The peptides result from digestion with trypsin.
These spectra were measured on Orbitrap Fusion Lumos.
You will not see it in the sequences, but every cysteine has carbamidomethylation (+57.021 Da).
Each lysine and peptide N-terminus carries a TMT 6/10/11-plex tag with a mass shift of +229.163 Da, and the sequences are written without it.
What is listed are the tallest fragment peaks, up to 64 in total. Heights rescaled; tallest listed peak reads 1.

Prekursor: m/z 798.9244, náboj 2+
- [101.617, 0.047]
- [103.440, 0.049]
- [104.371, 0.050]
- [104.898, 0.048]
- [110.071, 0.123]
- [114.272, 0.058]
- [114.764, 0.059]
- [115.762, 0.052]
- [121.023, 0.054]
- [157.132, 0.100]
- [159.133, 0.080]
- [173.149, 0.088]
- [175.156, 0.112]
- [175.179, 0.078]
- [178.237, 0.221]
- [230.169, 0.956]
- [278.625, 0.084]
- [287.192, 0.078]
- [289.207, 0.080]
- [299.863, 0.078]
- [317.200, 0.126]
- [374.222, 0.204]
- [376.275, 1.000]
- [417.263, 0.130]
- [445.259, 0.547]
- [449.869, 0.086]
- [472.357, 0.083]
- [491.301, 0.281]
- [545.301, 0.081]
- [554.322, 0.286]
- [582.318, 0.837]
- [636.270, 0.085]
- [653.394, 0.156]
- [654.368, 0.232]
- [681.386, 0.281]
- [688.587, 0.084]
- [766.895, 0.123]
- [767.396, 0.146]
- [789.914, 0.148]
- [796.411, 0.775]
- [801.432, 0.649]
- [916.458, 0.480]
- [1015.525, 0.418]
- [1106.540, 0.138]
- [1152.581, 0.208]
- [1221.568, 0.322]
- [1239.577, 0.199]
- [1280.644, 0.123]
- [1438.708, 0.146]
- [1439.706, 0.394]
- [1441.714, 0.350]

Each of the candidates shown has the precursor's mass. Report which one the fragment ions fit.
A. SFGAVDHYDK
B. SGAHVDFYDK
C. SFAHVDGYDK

Option B, SGAHVDFYDK. The b and y ions that match come to 7 for A, 16 for B and 7 for C.

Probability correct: 99%
Annotation:
  110.071 immonium H
  230.169 intact tag
  289.207 a1
  317.200 b1
  374.222 b2
  376.275 y1
  417.263 a3
  445.259 b3
  491.301 y2
  554.322 a4
  582.318 b4
  653.394 a5
  654.368 y3
  681.386 b5
  789.914 parent-18^2
  796.411 b6
  801.432 y4
  916.458 y5
  1015.525 y6
  1106.540 b8
  1152.581 y7
  1221.568 b9
  1280.644 y9